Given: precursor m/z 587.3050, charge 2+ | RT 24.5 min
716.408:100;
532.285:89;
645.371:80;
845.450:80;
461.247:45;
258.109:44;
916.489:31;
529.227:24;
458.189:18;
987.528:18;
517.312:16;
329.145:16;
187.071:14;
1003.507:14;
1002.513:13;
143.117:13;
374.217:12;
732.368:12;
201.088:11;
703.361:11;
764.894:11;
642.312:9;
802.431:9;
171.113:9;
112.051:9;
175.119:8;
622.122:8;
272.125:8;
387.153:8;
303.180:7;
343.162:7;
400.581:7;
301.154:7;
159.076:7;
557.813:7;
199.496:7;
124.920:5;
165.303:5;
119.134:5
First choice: GEADRLM[Oxidation]PLR (90%)
Mass error: -1.5 ppm | Backbone bonds with an ion: 5 of 9 | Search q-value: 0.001 | Source protein: tRNA pseudouridine synthase B (truB, A0A0D8FVW6) | Organism: Ferrimicrobium acidiphilum | Order not fixed by the main ion series: G1-E2, D4-R5, M7-L9
Fragment matches:
- y1, 175.119
- y4, 532.285
- y5, 645.371
- y7, 916.489
- y8, 987.528
- b2, 187.071
- b3, 258.109
- b5, 529.227
- b6, 642.312
- a2, 159.076

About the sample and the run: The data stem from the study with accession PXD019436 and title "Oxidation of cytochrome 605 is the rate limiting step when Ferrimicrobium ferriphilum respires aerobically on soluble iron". The sample comes from Ferrimicrobium acidiphilum DSM 19497. Sample conditions: strain: DSM 19497; material: cells. Proteins were proteolysed with trypsin. Note that the data were acquired on Orbitrap Fusion with HCD fragmentation.